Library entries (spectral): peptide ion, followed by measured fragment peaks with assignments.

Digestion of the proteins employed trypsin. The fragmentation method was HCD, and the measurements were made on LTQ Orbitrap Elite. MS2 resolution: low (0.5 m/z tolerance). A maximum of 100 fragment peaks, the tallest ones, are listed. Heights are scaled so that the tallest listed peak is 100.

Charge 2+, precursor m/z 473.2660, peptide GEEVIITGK
96.0, 3;
102.0, 17;
124.0, 5;
129.0, 10 (y1-H2O);
130.2, 5;
136.0, 3;
141.1, 39;
142.1, 6;
147.1, 11 (y1);
158.4, 2;
159.1, 80 (a2);
160.1, 3;
169.1, 3 (b2-H2O);
170.1, 4;
175.1, 2;
183.1, 6;
186.2, 5 (y2-H2O);
187.0, 100 (b2);
188.0, 6;
199.1, 4;
201.1, 8;
204.2, 22 (y2);
205.1, 2;
211.2, 2;
213.1, 5;
215.2, 4;
227.2, 4;
229.1, 10;
241.1, 4;
259.2, 3;
266.2, 6;
270.1, 2;
287.1, 4;
288.2, 3;
296.2, 2;
298.1, 4 (b3-H2O);
299.2, 2;
305.2, 69 (y3);
306.2, 7;
312.1, 3;
314.3, 2;
316.2, 41 (b3);
317.1, 5;
324.2, 3;
326.3, 2;
328.2, 4;
340.1, 2;
341.2, 2;
342.2, 10;
357.2, 3;
369.1, 5;
370.2, 3;
375.2, 2;
382.3, 2;
385.2, 3;
387.1, 7;
397.2, 3 (b4-H2O);
399.2, 2;
400.2, 6 (y4-H2O);
401.3, 4;
407.1, 2;
409.3, 4;
410.9, 2;
415.2, 11 (b4);
416.2, 3 (b4 isotope);
418.3, 60 (y4);
419.2, 9 (y4 isotope);
425.1, 3;
427.2, 5;
429.2, 3;
437.3, 3;
442.4, 2;
443.3, 2;
446.7, 3;
453.4, 3;
455.5, 8;
456.3, 3;
464.3, 7;
465.1, 3;
467.3, 3;
482.3, 3;
483.2, 2;
500.3, 3;
513.4, 3 (y5-H2O);
528.3, 6 (b5);
531.4, 72 (y5);
532.4, 15 (y5 isotope);
538.3, 2;
542.3, 4;
556.5, 3;
595.4, 2;
605.6, 2;
612.4, 2 (y6-H2O);
630.4, 48 (y6);
631.4, 16 (y6 isotope);
667.3, 2;
741.5, 13 (y7-H2O);
742.5, 5;
759.5, 76 (y7);
760.5, 27 (y7 isotope)
Chance of being right: 0.99

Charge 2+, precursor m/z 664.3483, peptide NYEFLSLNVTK
120.1, 9 (immonium F);
129.1, 9 (y1-H2O);
130.0, 8;
136.1, 35 (immonium Y);
146.1, 9;
147.1, 10 (y1);
175.2, 5;
183.1, 3;
186.1, 4;
187.1, 3;
191.1, 6;
201.2, 4;
228.0, 5;
230.1, 6;
231.0, 3;
232.1, 3;
233.1, 27;
234.0, 4;
242.1, 8;
248.1, 16 (y2);
249.2, 6;
250.1, 100 (a2);
251.1, 16;
261.1, 20 (b2-NH3);
265.1, 9;
277.2, 9;
278.1, 43 (b2);
279.1, 5;
293.1, 9;
315.2, 11;
327.2, 3;
344.2, 4;
347.2, 9 (y3);
348.2, 9;
357.1, 3;
372.1, 4;
373.0, 3;
385.5, 4;
387.4, 3;
389.2, 5 (b3-H2O);
390.2, 13 (b3-NH3);
391.0, 4 (b3-NH3 isotope);
400.3, 4;
407.2, 42 (b3);
408.2, 5 (b3 isotope);
414.2, 9;
428.3, 7;
429.3, 4;
440.2, 5;
441.2, 3;
443.3, 4 (y4-H2O);
444.2, 6;
459.2, 5;
461.3, 23 (y4);
462.3, 9 (y4 isotope);
482.3, 4;
497.2, 3;
499.3, 4;
509.2, 4;
511.3, 4;
516.4, 4;
520.2, 3;
526.0, 10 (y9++);
527.3, 6;
543.2, 4;
554.3, 8 (b4);
561.3, 4;
563.4, 5;
572.4, 5;
574.4, 15 (y5);
575.3, 5 (y5 isotope);
576.2, 4;
581.1, 3;
583.5, 4;
590.0, 4;
592.0, 3;
607.3, 4;
628.3, 5;
637.6, 4;
643.4, 4 (y6-H2O);
644.4, 3;
646.2, 5;
650.3, 5 (b5-NH3);
655.2, 4;
656.3, 4;
657.8, 4;
661.4, 39 (y6);
674.3, 4;
704.4, 3;
774.5, 39 (y7);
775.4, 13 (y7 isotope);
785.4, 3;
921.6, 53 (y8);
922.6, 18 (y8 isotope);
1032.5, 7 (y9-H2O);
1033.7, 5 (y9-H2O isotope);
1050.6, 45 (y9);
1051.6, 19 (y9 isotope);
1223.8, 12;
1224.8, 5
Chance of being right: 0.99

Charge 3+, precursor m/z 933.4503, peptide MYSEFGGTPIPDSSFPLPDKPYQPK
183.2, 11;
211.1, 5;
217.1, 11;
219.2, 6;
222.1, 5;
226.2, 5 (y2-H2O);
244.1, 15 (y2);
267.1, 39 (a2);
268.1, 7;
295.1, 17 (b2);
341.2, 8;
363.2, 5;
364.1, 15 (b3-H2O);
369.1, 5;
380.2, 8;
382.2, 15 (b3);
408.3, 8;
474.3, 8;
483.3, 6 (a4);
487.0, 12 (y8++);
493.1, 12;
495.2, 5;
511.3, 9 (b4);
516.3, 7;
543.2, 5;
591.7, 5;
592.5, 8;
613.2, 5;
630.2, 7;
632.3, 15 (y5);
633.4, 5 (y5 isotope);
640.3, 7 (b5-H2O);
658.3, 7 (b5);
665.5, 5 (y11++);
669.2, 5;
708.6, 6;
729.4, 5;
744.4, 7;
745.4, 5;
752.5, 9 (y13++);
757.8, 6;
760.5, 10 (y6);
761.6, 6 (y6 isotope);
771.2, 5;
823.6, 5;
828.0, 6;
829.8, 9;
855.4, 8 (b8-H2O);
857.4, 6;
858.7, 100 (y15++);
859.6, 39;
873.4, 11 (b8);
884.9, 6;
912.0, 5;
928.0, 8;
928.7, 5;
939.6, 5;
954.6, 5;
955.5, 5;
956.5, 5;
963.8, 96 (y17++);
964.6, 48;
965.6, 6;
972.6, 24 (y8);
973.6, 12 (y8 isotope);
974.6, 7;
1014.2, 14 (y18++);
1015.2, 9;
1034.2, 7;
1042.7, 17 (y19++);
1043.6, 17;
1044.5, 7;
1062.6, 17;
1071.4, 64 (y20++);
1072.2, 40;
1073.1, 5;
1084.5, 5;
1134.0, 5;
1136.0, 9;
1136.7, 9;
1144.9, 32 (y21++);
1145.8, 34;
1146.7, 5;
1163.8, 6;
1167.6, 5;
1182.7, 26 (y10);
1183.7, 22 (y10 isotope);
1184.8, 7;
1200.8, 5;
1209.3, 7 (y22++);
1210.2, 9;
1243.8, 11 (y23-H2O++);
1244.9, 9;
1252.9, 23 (y23++);
1253.8, 20;
1329.9, 9;
1334.7, 7;
1716.0, 19 (y15);
1716.9, 13 (y15 isotope);
1717.9, 11
Chance of being right: 0.99

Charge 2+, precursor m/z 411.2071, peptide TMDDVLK
101.1, 14;
102.1, 3;
104.0, 12 (immonium M);
113.0, 5;
120.1, 6;
129.1, 29 (y1-H2O);
130.1, 19;
131.1, 2;
136.1, 3;
139.1, 4;
147.1, 30 (y1);
157.1, 100;
158.0, 6;
175.1, 4;
183.1, 2;
185.1, 6;
187.1, 8;
189.1, 3;
193.1, 2;
197.2, 7;
198.1, 3;
200.2, 3;
203.1, 3;
205.1, 63 (a2);
206.1, 4;
208.9, 3;
215.2, 6 (b2-H2O);
217.2, 5;
226.1, 3;
231.1, 8;
233.1, 7 (b2);
235.1, 2;
242.2, 7 (y2-H2O);
243.2, 4;
244.1, 2;
246.2, 5;
247.1, 4;
249.2, 3;
250.1, 3;
260.2, 38 (y2);
261.2, 9;
272.7, 7;
274.0, 3;
283.1, 2;
302.1, 5;
323.0, 3;
327.0, 2;
328.0, 2;
329.2, 2;
330.2, 38 (b3-H2O);
331.1, 5;
336.6, 6;
337.2, 4;
338.0, 3;
345.2, 5;
348.1, 3 (b3);
358.4, 3;
359.3, 15 (y3);
360.3, 4 (y3 isotope);
362.2, 13;
364.3, 2;
365.2, 3;
375.2, 4;
380.8, 12;
382.2, 3;
388.2, 2;
391.2, 75;
393.4, 3;
402.3, 3;
415.1, 2;
416.3, 2;
419.4, 2;
433.2, 7;
436.1, 3;
443.2, 7;
447.3, 4;
457.3, 4;
461.2, 9;
462.3, 3;
463.2, 4 (b4);
474.3, 14 (y4);
475.2, 5 (y4 isotope);
476.4, 2;
477.2, 3;
484.3, 2;
486.3, 2;
499.4, 2;
506.5, 4;
526.4, 2;
544.3, 4;
545.4, 2;
546.3, 3;
559.3, 4;
571.3, 3;
572.4, 2;
574.4, 3;
589.4, 76 (y5);
590.4, 22 (y5 isotope);
720.4, 33 (y6);
721.4, 11 (y6 isotope)
Chance of being right: 0.99

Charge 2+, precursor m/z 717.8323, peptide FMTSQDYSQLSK
129.1, 10 (y1-H2O);
130.0, 4;
136.1, 5 (immonium Y);
147.1, 7 (y1);
171.1, 36;
189.1, 6;
199.2, 19;
203.1, 83;
204.1, 10;
206.0, 4;
216.1, 10;
233.1, 8;
234.1, 19 (y2);
244.2, 5;
251.1, 100 (a2);
252.2, 9;
256.2, 4;
279.2, 26 (b2);
294.2, 4;
318.1, 4;
331.1, 5;
334.1, 4;
339.0, 4;
341.2, 5;
347.2, 17 (y3);
361.1, 4;
362.3, 6 (b3-H2O);
365.1, 8;
369.3, 4;
379.1, 5;
380.2, 18 (b3);
404.3, 4;
413.9, 4;
432.2, 5;
449.1, 6 (b4-H2O);
458.5, 11;
466.2, 4;
475.3, 15 (y4);
478.2, 5;
481.7, 5;
485.0, 4;
487.9, 5;
494.4, 5;
520.1, 4;
522.7, 5;
528.3, 4 (y9++);
530.4, 4;
531.5, 11;
545.4, 5 (y5-NH3);
547.8, 8;
552.4, 5;
557.9, 5;
562.3, 22 (y5);
569.8, 5;
575.4, 20;
578.7, 4;
580.8, 4;
593.0, 5;
595.2, 7 (b5);
612.4, 4;
613.7, 5;
627.5, 5;
630.3, 4;
635.3, 6;
636.2, 4;
638.2, 4;
657.4, 4;
676.3, 7;
683.5, 4;
691.3, 9;
692.2, 4;
699.3, 5;
708.7, 9 (p-H2O++);
725.4, 22 (y6);
726.3, 7 (y6 isotope);
777.4, 10;
792.4, 4;
810.2, 5;
822.5, 11 (y7-H2O);
823.4, 4;
840.5, 30 (y7);
841.5, 11 (y7 isotope);
878.6, 10;
951.4, 9 (y8-NH3);
968.5, 13 (y8);
969.6, 5 (y8 isotope);
975.6, 5;
992.7, 8;
1020.4, 4;
1037.6, 5;
1038.6, 5;
1055.5, 28 (y9);
1056.5, 17 (y9 isotope);
1079.6, 14;
1139.5, 5;
1156.6, 70 (y10);
1157.6, 31 (y10 isotope);
1180.7, 5;
1237.7, 33;
1287.6, 4 (y11)
Chance of being right: 0.99